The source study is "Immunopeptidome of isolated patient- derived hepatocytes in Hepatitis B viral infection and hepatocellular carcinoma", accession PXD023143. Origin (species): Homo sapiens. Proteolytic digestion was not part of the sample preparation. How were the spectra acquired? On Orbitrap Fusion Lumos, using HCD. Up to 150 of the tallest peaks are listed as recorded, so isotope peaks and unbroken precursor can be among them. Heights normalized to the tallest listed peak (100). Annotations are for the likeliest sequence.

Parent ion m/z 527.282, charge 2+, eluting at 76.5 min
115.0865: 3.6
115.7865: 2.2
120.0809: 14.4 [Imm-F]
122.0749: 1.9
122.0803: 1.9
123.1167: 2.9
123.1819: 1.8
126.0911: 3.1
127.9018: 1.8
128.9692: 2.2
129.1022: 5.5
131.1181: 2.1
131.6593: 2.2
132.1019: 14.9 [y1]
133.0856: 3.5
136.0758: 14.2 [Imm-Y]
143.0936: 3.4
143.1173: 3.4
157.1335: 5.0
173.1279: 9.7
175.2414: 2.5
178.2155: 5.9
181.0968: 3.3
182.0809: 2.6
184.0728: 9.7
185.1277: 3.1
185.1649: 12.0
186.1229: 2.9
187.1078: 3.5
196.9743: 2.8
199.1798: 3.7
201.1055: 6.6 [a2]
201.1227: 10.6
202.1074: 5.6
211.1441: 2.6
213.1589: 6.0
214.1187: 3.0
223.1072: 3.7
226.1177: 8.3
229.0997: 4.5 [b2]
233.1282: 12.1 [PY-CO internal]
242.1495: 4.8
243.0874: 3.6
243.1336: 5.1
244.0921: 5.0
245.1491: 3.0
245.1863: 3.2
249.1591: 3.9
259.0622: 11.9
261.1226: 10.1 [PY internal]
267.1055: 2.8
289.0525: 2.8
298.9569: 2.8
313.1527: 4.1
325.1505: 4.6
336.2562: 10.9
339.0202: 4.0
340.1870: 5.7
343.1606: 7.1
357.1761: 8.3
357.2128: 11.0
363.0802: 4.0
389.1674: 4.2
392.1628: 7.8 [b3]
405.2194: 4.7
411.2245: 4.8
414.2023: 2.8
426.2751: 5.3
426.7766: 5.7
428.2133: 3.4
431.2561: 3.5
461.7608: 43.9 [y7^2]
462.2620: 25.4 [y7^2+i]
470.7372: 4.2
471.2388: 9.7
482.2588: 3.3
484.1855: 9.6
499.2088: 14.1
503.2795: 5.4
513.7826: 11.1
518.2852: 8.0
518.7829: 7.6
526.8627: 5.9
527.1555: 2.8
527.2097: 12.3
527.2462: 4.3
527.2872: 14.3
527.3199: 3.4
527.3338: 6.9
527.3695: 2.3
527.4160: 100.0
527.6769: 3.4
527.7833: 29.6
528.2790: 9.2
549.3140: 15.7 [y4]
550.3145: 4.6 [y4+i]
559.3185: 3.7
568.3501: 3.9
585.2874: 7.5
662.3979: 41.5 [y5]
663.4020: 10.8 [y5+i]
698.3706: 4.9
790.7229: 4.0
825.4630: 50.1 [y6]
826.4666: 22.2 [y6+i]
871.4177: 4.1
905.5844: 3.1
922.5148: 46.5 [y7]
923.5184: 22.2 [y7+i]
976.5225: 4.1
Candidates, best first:
  MPYLNRFI, probability 0.99
Chemical formula: C50H76N12O11S
Calculated mass: 1052.5477 Da
Backbone bonds with an ion: 5 of 7
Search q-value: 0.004
Residues the ladder does not order: N5-F7